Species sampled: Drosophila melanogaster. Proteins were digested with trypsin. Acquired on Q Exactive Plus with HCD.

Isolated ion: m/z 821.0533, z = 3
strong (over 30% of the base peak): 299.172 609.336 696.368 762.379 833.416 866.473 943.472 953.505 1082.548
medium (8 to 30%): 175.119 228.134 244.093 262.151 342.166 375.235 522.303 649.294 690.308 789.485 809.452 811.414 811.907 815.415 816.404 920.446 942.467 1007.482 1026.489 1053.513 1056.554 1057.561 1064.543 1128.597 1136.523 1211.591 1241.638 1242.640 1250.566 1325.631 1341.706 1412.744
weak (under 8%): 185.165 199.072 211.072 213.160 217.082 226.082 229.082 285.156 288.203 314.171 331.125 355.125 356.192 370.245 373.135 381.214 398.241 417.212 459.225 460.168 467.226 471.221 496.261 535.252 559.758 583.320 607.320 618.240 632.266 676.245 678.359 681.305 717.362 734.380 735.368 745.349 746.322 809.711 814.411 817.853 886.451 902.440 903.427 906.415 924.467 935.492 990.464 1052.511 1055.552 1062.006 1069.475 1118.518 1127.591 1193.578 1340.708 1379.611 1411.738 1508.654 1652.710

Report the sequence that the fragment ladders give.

The precursor at m/z 821.0533 with charge 3+ has a neutral mass of 2460.138 Da.

y series, reading in from the C-terminus, initial value water plus a proton (19.018):
y1 175.119: +156.101 = R
y2 262.151: +87.032 = S
y3 375.235: +113.084 = L/I
y4 522.303: +147.068 = F
y5 609.336: +87.033 = S
y6 696.368: +87.032 = S
y7 809.452: +113.084 = L/I
y8 866.473: +57.021 = G
y9 953.505: +87.032 = S
y10 1082.548: +129.043 = E
y11 1211.591: +129.043 = E
y12 1325.631: +114.040 = N
How far from the last y ion to MH+? 1135.51 = a gap (residues unknown)

b ladder from the N-terminus, baseline proton = 1.007:
b? 535.252: +534.245 = a gap (residues unknown)
b? 649.294: +114.042 = N
b? 762.379: +113.085 = L/I
b? 833.416: +71.037 = A
b? 920.446: +87.030 = S
b? 1007.482: +87.036 = S
b? 1136.523: +129.041 = E
b? 1250.566: +114.043 = N
b? 1379.611: +129.045 = E
b? 1508.654: +129.043 = E
b? 1652.710: +144.056 = a gap, perhaps G + S

These steps get as far as (534.245 Da)NLASSENEESGLSSFLSR, leaving the gaps open. Any L could be I.

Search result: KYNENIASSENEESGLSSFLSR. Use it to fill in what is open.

534.245: KYNE, 534.244 by calculation
Peptide mass: 2460.140 Da (calculated).

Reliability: high, 99%
Fragment assignments:
ion	m/z
y1 +R	175.119
y2 +S	262.151
y3 +L	375.235
y4 +F	522.303
y5 +S	609.336
y6 +S	696.368
y7 +L	809.452
y8 +G	866.473
y9 +S	953.505
y10 +E	1082.548
y11 +E	1211.591
y12 +N	1325.631
b4	535.252
b5 +N	649.294
b6 +I	762.379
b7 +A	833.416
b7++	417.212
b8 +S	920.446
b9 +S	1007.482
b10 +E	1136.523
b11 +N	1250.566
b12 +E	1379.611
b12++	690.308
b13 +E	1508.654
b15 +SG	1652.710
y6-H2O	678.359
y9-H2O	935.492
y10-H2O	1064.543
y11-H2O	1193.578
b5-NH3	632.266
b6-NH3	745.349
b8-H2O	902.440
b8-NH3	903.427
b10-H2O	1118.518
b10-H2O++	559.758
b12-H2O++	681.305
b13-NH3++	746.322
b15-H2O++	817.853
a6	734.380
internal SE-H2O	199.072
internal SE	217.082
internal NE-H2O	226.082
internal NI	228.134
internal NE	244.093
internal NIA	299.172
internal SEN	331.125
internal ENE-H2O	355.125
internal ENE	373.135
internal SENE	460.168
internal NENI	471.221